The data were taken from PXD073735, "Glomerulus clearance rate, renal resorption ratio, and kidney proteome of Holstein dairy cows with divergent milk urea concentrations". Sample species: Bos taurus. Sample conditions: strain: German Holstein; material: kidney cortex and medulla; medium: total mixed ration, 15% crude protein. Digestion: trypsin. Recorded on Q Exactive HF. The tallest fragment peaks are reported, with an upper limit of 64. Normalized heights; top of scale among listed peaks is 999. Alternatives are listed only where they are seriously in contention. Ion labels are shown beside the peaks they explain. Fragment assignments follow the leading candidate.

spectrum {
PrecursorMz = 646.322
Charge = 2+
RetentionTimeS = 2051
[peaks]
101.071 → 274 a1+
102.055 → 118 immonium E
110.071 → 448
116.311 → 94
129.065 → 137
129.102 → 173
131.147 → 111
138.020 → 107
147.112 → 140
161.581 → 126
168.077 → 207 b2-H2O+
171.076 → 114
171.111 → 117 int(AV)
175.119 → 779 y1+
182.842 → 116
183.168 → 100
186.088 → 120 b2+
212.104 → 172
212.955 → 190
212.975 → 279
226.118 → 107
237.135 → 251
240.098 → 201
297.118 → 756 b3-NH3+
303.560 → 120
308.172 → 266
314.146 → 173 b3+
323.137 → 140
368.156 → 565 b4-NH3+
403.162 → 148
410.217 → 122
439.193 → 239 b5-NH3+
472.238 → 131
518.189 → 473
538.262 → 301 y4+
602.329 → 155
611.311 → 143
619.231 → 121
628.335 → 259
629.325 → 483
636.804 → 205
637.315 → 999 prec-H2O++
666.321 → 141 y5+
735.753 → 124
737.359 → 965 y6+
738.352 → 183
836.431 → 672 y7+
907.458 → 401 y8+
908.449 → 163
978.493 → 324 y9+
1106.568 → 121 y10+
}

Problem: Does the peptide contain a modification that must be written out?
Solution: No.

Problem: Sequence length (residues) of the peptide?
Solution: Number of residues: 12.

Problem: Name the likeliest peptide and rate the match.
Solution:
* QGQAAVAQSFER: high

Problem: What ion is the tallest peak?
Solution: The ion prec-H2O++ accounts for m/z 637.315: the whole peptide after loss of water.